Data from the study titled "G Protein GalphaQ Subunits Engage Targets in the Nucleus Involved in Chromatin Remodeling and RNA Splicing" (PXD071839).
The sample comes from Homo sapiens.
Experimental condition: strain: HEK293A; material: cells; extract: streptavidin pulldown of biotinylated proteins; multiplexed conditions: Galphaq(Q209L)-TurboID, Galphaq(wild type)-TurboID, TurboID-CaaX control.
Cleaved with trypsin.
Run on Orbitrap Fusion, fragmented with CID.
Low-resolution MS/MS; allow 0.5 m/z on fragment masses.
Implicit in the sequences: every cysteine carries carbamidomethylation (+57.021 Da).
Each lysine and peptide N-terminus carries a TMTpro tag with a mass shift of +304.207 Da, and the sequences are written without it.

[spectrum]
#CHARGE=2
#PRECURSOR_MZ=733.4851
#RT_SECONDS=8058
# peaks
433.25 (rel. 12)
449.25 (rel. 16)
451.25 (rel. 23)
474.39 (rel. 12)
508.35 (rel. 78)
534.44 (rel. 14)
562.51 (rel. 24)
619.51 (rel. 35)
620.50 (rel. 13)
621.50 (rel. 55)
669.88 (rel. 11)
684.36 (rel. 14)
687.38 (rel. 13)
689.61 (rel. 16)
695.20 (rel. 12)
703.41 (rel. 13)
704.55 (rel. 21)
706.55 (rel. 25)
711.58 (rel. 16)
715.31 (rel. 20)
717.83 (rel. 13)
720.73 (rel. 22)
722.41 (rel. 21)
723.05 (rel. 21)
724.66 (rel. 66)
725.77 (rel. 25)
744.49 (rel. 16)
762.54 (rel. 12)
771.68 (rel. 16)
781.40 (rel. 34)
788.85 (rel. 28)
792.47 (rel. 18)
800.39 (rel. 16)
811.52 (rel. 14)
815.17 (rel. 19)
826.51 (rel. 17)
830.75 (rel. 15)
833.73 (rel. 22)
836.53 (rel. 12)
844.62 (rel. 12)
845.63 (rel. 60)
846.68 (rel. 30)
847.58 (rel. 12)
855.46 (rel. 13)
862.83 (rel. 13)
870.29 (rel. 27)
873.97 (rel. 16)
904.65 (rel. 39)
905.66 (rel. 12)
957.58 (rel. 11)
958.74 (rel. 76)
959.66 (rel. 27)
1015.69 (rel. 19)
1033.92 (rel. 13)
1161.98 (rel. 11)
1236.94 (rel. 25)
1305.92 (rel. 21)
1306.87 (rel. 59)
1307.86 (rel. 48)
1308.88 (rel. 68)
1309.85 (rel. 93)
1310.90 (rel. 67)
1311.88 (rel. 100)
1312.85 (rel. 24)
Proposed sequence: GSIGLLLGK
Conf.: very strong
Modifications: only the fixed ones; Chemical formula: C55[13C]14H122N12[15N]4O17; Measured neutral mass: 1464.956 Da; Order taken from the database: G1-S2
Annotation: 449.25: b2, 451.25: y1, 508.35: y2, 534.44: a3, 562.51: b3, 619.51: b4, 620.50: b4 isotope, 621.50: y3, 724.66: parent-H2O^2, 845.63: b6, 846.68: b6 isotope, 904.65: y6, 905.66: y6 isotope, 958.74: b7, 959.66: b7 isotope, 1015.69: b8